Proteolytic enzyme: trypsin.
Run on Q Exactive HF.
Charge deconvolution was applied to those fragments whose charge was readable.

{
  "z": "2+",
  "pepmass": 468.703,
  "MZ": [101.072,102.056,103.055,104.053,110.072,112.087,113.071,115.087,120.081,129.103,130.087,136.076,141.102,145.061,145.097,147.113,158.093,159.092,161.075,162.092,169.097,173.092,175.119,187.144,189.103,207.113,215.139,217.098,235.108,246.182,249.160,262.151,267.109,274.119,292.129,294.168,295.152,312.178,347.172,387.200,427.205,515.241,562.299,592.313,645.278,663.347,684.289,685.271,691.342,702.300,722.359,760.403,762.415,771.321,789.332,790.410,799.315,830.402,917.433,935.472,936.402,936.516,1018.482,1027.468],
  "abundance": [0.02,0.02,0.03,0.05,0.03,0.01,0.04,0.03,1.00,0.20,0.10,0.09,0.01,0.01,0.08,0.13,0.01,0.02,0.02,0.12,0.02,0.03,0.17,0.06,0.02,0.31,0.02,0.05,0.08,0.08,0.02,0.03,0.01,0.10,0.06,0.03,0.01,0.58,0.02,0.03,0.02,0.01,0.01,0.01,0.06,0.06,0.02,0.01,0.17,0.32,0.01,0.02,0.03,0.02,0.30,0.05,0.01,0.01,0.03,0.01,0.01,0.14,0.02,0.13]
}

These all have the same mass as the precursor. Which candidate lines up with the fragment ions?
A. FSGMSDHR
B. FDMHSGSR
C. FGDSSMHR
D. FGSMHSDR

Answer: A
Matched b and y ion counts: 8 for A, 3 for B, 3 for C and 4 for D.

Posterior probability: 0.99
Ions assigned: 120.081 immonium F, 312.178 y2, 702.300 y6, 207.113 a2, 789.332 y7, 175.119 y1, 274.119 b3-H2O, 235.108 b2, 645.278 y5, 292.129 b3, 104.053 immonium M, 217.098 b2-H2O, 294.168 y2-H2O, 110.072 immonium H, 771.321 y7-H2O, 684.289 y6-H2O, 427.205 y3, 295.152 y2-NH3, 158.093 y1-NH3, 145.061 int. SG, 685.271 y6-NH3, 112.087 immonium R-NH3, 936.402 parent